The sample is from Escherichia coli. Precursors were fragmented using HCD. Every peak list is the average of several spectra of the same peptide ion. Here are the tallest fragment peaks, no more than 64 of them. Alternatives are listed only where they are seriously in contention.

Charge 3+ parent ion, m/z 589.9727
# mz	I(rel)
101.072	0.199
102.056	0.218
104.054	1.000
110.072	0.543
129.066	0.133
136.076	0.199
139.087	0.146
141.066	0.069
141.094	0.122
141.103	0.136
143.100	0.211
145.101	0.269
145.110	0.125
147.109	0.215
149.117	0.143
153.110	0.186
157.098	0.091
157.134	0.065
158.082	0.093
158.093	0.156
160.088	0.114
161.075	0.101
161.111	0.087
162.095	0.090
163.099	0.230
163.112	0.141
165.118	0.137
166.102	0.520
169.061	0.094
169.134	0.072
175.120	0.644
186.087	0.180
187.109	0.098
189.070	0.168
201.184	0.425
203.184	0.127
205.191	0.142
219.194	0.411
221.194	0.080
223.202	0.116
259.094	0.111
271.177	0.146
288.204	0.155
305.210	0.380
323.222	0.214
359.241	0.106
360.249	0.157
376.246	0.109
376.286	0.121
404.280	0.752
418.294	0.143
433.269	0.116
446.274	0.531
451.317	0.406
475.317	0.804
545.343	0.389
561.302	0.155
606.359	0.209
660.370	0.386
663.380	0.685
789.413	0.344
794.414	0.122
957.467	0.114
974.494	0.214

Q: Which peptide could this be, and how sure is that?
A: [iTRAQ8plex]-VAMGMGQEDVSALR (confidence 99%)

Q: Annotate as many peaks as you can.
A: 101.07 [Q immonium] | 102.06 [E immonium] | 104.05 [M immonium] | 158.09 [y1-NH3+] | 161.08 [int. MG-CO] | 175.12 [y1+] | 186.09 [int. GQ] | 187.11 [int. VS] | 189.07 [int. MG] | 271.18 [y2-NH3+] | 288.20 [y2+] | 305.21 [tag ion] | 359.24 [y3+] | 376.29 [a1+] | 404.28 [b1+] | 446.27 [y4+] | 475.32 [b2+] | 545.34 [y5+] | 606.36 [b3+] | 660.37 [y6+] | 663.38 [b4+] | 789.41 [y7+] | 957.47 [y9-NH3+] | 974.49 [y9+]

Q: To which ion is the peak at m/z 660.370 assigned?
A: You are looking at y6+ at m/z 660.370, which corresponds to the last 6 residues (DVSALR), charge 1+.

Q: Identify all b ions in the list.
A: b1, b2, b3 and b4.

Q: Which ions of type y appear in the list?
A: y1, y2, y3, y4, y5, y6, y7 and y9.

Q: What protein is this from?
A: 3-octaprenyl-4-hydroxybenzoate carboxy-lyase (ubiD, P0AAB4), residues 73 to 86.